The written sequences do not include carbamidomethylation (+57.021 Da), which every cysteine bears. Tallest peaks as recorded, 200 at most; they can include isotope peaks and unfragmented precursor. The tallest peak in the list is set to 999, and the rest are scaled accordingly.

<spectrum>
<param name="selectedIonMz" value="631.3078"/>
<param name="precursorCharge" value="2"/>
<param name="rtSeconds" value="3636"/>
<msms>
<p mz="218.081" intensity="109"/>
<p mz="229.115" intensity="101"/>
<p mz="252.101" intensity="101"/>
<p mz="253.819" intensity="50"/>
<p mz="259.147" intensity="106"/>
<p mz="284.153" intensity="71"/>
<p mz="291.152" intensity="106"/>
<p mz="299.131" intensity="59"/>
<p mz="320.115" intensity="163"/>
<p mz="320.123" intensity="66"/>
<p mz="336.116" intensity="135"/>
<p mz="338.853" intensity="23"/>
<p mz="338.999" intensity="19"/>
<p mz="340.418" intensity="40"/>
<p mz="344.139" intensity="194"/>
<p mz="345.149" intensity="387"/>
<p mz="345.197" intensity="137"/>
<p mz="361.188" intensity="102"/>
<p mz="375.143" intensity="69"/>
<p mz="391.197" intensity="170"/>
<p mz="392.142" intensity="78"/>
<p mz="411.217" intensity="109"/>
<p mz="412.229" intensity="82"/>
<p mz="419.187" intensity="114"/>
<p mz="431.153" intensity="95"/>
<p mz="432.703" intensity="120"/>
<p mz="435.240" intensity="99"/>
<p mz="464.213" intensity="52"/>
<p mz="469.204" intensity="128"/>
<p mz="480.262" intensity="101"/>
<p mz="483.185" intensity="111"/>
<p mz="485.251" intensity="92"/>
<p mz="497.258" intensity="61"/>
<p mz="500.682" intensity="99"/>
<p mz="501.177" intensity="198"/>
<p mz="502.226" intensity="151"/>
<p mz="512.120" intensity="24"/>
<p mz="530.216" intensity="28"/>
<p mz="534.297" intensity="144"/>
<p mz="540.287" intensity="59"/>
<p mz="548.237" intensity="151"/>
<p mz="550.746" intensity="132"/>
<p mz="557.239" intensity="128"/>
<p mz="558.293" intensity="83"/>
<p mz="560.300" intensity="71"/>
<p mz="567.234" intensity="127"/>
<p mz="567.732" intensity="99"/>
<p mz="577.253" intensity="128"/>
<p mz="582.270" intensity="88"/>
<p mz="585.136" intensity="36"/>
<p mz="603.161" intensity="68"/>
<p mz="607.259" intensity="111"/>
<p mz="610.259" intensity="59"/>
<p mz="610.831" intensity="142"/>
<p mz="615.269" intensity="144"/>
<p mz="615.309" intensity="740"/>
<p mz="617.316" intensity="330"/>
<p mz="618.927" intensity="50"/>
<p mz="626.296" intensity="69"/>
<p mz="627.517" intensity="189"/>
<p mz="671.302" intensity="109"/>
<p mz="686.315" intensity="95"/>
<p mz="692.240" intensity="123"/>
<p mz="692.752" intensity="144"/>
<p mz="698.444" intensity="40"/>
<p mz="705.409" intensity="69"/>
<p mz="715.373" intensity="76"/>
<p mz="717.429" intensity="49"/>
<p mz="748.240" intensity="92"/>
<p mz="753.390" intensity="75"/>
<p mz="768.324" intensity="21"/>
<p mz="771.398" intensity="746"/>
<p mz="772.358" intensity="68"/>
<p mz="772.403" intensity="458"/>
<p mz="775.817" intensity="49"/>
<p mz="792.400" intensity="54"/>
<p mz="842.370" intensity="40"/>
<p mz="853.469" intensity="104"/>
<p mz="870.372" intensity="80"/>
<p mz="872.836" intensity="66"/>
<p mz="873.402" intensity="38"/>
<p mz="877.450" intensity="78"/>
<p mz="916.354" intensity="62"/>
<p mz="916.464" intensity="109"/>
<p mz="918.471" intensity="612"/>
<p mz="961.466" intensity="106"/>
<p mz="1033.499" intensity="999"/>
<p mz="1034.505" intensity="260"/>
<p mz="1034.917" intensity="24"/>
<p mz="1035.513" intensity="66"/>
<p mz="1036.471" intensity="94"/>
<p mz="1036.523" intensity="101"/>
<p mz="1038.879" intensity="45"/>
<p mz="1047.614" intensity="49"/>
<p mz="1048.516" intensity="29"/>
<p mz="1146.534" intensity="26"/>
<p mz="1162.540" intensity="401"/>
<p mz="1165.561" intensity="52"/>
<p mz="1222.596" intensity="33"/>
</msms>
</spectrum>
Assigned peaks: 411.217 -> y3 | 558.293 -> y4 | 615.309 -> y5 | 771.398 -> y7 | 918.471 -> y8 | 1033.499 -> y9 | 1162.540 -> y10 | 229.115 -> b2 | 344.139 -> b3 | 548.237 -> b5 | 540.287 -> y4-H2O | 753.390 -> y7-H2O | 530.216 -> b5-H2O | 686.315 -> b7-H2O | 320.123 -> int. DFG | 361.188 -> int. FGVG | 392.142 -> int. EDF | 469.204 -> int. GFYT | 772.403 -> y7 isotope | 1034.505 -> y9 isotope | 1035.513 -> y9 2nd isotope
Best candidate: VEDFGVGFYTK
Match probability: 0.99
Runners-up: n/a
Modified residues: none | Formula: C60H84N12O18 | Calculated monoisotopic mass: 1260.6027 Da | Error: -1.3 ppm | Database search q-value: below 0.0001 | Measured neutral mass: 1260.601 Da | Order taken from the database: Y9-K11

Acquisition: Sample from Flavobacterium johnsoniae. Recorded for this sample: medium: CYE medium. Protease: trypsin. Which instrument? timsTOF Pro.